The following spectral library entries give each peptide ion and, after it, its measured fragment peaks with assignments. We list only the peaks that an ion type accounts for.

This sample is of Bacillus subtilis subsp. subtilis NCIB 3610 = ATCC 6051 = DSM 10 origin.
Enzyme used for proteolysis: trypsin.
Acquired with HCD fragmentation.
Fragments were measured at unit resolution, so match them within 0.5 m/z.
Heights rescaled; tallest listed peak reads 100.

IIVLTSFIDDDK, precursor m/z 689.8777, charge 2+
227.2 : 100.0 "b2"
245.1 : 9.6 "y2-NH3"
262.2 : 18.5 "y2"
326.3 : 40.4 "b3"
377.1 : 12.9 "y3"
492.2 : 22.5 "y4"
605.2 : 18.6 "y5"
752.3 : 12.5 "y6"
839.3 : 32.2 "y7"
940.3 : 50.9 "y8"
941.4 : 19.0 "y8 isotope"
1053.5 : 44.1 "y9"
1054.6 : 19.9 "y9 isotope"
1134.5 : 8.8 "y10-H2O"
1152.6 : 66.4 "y10"
1153.7 : 36.8 "y10 isotope"
Certainty: confident

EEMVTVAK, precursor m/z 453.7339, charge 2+
201.1 : 14.1 "y2-NH3"
218.2 : 50.0 "y2"
231.2 : 28.9 "a2"
241.1 : 22.5 "b2-H2O"
259.1 : 16.3 "b2"
317.2 : 23.8 "y3"
324.8 : 9.5 "y6++"
372.1 : 32.5 "b3-H2O"
418.3 : 100.0 "y4"
419.2 : 13.5 "y4 isotope"
471.1 : 4.1 "b4-H2O"
517.3 : 57.1 "y5"
518.3 : 11.7 "y5 isotope"
572.2 : 5.6 "b5-H2O"
648.3 : 48.8 "y6"
649.3 : 9.4 "y6 isotope"
Certainty: confident